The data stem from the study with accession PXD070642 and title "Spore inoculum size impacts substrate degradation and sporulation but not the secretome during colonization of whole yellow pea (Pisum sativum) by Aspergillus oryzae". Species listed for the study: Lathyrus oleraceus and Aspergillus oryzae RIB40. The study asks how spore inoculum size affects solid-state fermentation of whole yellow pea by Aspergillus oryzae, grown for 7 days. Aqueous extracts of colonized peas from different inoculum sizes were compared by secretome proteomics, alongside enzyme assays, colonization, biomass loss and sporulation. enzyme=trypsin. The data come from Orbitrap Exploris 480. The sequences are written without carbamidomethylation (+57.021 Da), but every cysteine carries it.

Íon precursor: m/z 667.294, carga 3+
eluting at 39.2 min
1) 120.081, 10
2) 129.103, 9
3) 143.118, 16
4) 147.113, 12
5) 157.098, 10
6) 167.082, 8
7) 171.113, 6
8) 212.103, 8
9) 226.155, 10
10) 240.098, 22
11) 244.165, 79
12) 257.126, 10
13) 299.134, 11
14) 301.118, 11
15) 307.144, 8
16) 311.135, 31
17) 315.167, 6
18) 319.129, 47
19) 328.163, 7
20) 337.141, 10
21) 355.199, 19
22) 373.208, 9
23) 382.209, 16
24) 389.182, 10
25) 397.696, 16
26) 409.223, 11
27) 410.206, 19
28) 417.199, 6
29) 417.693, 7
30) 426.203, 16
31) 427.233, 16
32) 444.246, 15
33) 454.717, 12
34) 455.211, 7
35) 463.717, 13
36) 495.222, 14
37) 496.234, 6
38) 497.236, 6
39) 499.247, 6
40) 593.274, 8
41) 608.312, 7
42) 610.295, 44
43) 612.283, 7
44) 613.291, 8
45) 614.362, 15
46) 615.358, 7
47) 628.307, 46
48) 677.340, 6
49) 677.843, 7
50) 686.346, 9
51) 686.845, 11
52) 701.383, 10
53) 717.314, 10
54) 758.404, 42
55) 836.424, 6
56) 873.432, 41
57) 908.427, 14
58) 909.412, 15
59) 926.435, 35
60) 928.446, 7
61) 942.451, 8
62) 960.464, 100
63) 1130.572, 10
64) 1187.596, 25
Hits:
1. FANQM[Oxidation]PNGCQDLISTCK	70%
2. something else	30%
Labelled peaks:
410.206 → y7-NH3++
495.222 → y4
147.113 → y1
120.081 → F immonium
129.103 → y1-H2O
307.144 → y2
608.312 → y5
836.424 → y7